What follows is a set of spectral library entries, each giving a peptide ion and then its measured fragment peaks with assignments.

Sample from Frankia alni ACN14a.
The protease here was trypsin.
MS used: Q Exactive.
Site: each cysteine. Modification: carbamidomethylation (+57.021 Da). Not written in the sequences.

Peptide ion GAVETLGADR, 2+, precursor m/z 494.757
<pre>
70.066   0.13
72.082   1.00 "imm(V)"
74.061   0.03 "imm(T)"
84.045   0.07 "imm(E-H2O)"
84.082   0.12
86.097   0.49 "imm(L/I)"
101.072   0.25 "a2"
102.056   0.05 "imm(E)"
112.087   0.03 "imm(R-NH3)"
120.081   0.06
129.066   0.14 "b2"
129.103   0.26
130.087   0.03
136.076   0.03
143.118   0.05 "internal AV-CO"
147.113   0.06
155.117   0.03
157.133   0.06
158.090   0.04 "y1-NH3"
159.078   0.03
171.113   0.06 "internal AV"
173.129   0.08
175.119   0.40 "y1"
183.113   0.22
185.129   0.05
187.108   0.04
187.145   0.03
197.129   0.03
200.139   0.08 "a3"
201.124   0.17 "internal VE-CO"
213.087   0.06
216.098   0.12
226.155   0.09
228.135   0.26 "b3"
229.117   0.19 "internal VE"
230.117   0.03
266.149   0.03 "y5^2"
273.120   0.04 "y2-NH3"
290.144   0.03 "y2"
308.164   0.03
311.171   0.04
312.158   0.03 "internal VET-H2O"
329.184   0.05 "a4"
330.164   0.04 "internal VET"
357.174   0.04 "b4"
361.183   0.06 "y3"
401.175   0.04 "y4-NH3"
418.205   0.60 "y4"
421.721   0.04 "y8-H2O^2"
478.773   0.03
479.273   0.04
526.797   0.05
527.298   0.14
527.799   0.22
531.289   0.28 "y5"
570.337   0.04
571.341   0.04
577.332   0.04
632.337   0.61 "y6"
699.401   0.05
743.368   0.17 "y7-H2O"
761.380   0.43 "y7"
828.438   0.06
860.449   0.04 "y8"
</pre>
Confidence: 99%

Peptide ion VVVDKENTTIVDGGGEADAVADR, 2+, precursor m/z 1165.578
<pre>
171.149   0.15 "a2"
175.119   0.37 "y1"
199.144   0.32 "b2"
226.118   0.09
244.129   0.14 "internal DK"
290.148   0.06 "y2"
298.211   0.07 "b3"
325.186   0.04
343.199   0.07 "internal VDK"
361.182   0.16 "y3"
413.239   0.09 "b4"
454.228   0.04
460.252   0.07 "y4"
472.239   0.04 "internal VDKE"
531.288   0.52 "y5"
541.339   0.08 "b5"
646.322   0.08 "y6"
652.370   0.10 "b6-H2O"
670.379   0.24 "b6"
671.395   0.07
687.357   0.06
717.358   0.11 "y7"
784.416   0.13 "b7"
867.451   0.05 "b8-H2O"
885.469   0.09 "b8"
901.453   0.07
903.414   0.08 "y9"
959.462   0.16 "y19^2"
960.442   0.16 "y10"
968.509   0.06 "b9-H2O"
971.549   0.06
986.514   0.06 "b9"
1000.480   0.04
1016.973   0.11 "y20^2"
1017.461   1.00 "y11"
1057.996   0.04 "y21-NH3^2"
1066.510   0.13 "y21^2"
1081.600   0.07 "b10-H2O"
1082.588   0.06
1099.600   0.10 "b10"
1132.487   0.54 "y12"
1134.511   0.04
1148.063   0.07
1156.579   0.17 "parent-H2O^2"
1180.659   0.04 "b11-H2O"
1181.651   0.04 "b11-NH3"
1198.666   0.06 "b11"
1231.555   0.72 "y13"
1296.674   0.04 "b12-NH3"
1313.694   0.15 "b12"
1344.640   0.29 "y14"
1427.703   0.04
1445.686   0.33 "y15"
1447.715   0.05
1546.743   0.21 "y16"
1643.753   0.04 "y17-NH3"
1660.778   0.32 "y17"
1771.816   0.06 "y18-H2O"
1789.828   0.27 "y18"
1791.783   0.07
1799.855   0.07 "b18"
1917.908   0.04 "y19"
2032.948   0.06 "y20"
2156.039   0.04 "b22"
</pre>
Confidence: 99%

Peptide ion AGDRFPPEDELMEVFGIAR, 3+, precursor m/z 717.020
<pre>
159.092   0.13
169.134   0.19
171.113   0.13 "internal GI"
173.092   0.15
175.119   0.61 "y1"
185.165   0.22
187.144   0.12
197.128   0.14
201.123   0.15
213.160   0.11
215.138   0.11
217.083   0.11 "internal ED-CO"
217.135   0.15
228.135   0.11
245.077   0.15 "internal ED"
246.157   0.17 "y2"
258.109   0.16
261.091   0.22 "internal ME"
322.661   0.11 "b6^2"
400.192   0.15 "b4"
416.262   0.58 "y4"
439.177   0.11
493.223   0.22 "b9^2"
547.259   0.26 "b5"
557.744   0.37 "b10^2"
558.239   0.17
563.332   0.95 "y5"
614.284   0.21 "b11^2"
615.271   0.11
644.312   0.15 "b6"
655.704   0.13
662.401   0.74 "y6"
731.439   0.15
731.935   0.16
738.400   0.13
757.460   0.46
773.431   0.11 "y7-H2O"
784.469   0.53
788.483   0.16
791.443   1.00 "y7"
831.430   0.22
832.444   0.12
845.490   0.13
845.989   0.18
851.486   0.14
852.469   0.11
853.427   0.11
870.404   0.18 "b8"
902.483   0.23
922.483   0.89 "y8"
927.569   0.13
928.576   0.16
934.521   0.36
946.996   0.14
983.522   0.20
985.436   0.37 "b9"
1015.557   0.22
1035.568   0.20 "y9"
1086.494   0.13
1092.633   0.13
1114.472   0.82 "b10"
1185.655   0.12
1199.573   0.11 "a11"
1227.564   0.29 "b11"
</pre>
Confidence: 99%